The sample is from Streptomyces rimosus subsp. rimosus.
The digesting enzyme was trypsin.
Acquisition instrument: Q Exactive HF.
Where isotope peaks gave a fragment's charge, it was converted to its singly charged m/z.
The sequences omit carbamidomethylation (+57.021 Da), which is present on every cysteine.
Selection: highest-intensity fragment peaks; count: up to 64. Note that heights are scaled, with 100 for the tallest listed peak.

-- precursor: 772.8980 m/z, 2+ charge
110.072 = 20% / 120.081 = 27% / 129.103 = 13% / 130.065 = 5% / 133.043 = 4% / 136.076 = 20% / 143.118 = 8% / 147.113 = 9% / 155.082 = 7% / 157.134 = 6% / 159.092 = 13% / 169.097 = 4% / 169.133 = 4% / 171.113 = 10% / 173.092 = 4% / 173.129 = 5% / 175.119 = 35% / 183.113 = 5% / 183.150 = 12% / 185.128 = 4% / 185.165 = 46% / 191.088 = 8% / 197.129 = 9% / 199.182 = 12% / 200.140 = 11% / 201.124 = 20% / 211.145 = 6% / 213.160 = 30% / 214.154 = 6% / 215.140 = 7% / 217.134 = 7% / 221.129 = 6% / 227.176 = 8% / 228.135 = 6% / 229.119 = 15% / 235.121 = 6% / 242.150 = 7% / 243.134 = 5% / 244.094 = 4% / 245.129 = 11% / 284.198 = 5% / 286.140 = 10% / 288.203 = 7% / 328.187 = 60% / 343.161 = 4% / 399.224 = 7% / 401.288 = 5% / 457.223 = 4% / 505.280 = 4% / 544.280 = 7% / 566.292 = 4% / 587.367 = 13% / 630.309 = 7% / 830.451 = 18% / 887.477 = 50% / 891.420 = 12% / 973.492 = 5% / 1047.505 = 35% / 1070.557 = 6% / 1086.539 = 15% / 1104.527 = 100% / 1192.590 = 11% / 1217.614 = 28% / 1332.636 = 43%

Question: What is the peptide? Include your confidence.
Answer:
1. VLDLGCGGGEWLLR	99%

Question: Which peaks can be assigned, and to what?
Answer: 175.119 y1 | 288.203 y2 | 401.288 y3 | 587.367 y4 | 830.451 y7 | 887.477 y8 | 1047.505 y9 | 1104.527 y10 | 1217.614 y11 | 1332.636 y12 | 213.160 b2 | 328.187 b3 | 185.165 a2 | 143.118 int(LG-CO) | 171.113 int(LG) | 199.182 int(LL-CO) | 201.124 int(LD-CO) | 227.176 int(LL) | 229.119 int(LD) | 244.094 int(GGE) | 286.140 int(DLG) | 399.224 int(LDLG) | 133.043 immonium C(cam) | 159.092 immonium W

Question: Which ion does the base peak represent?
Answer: m/z 1104.527, ion y10, the last 10 residues (GCGGGEWLLR), charge 1+.

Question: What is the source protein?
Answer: N5-glutamine S-adenosyl-L-methionine-dependent methyltransferase (SRIMR7_05925, A0ABY3YW02), residues 40 to 53.

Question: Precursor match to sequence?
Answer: The deviation from the calculated m/z of 772.8981 is -0.2 ppm.

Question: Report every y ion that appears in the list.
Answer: y1, y2, y3, y4, y7, y8, y9, y10, y11 and y12.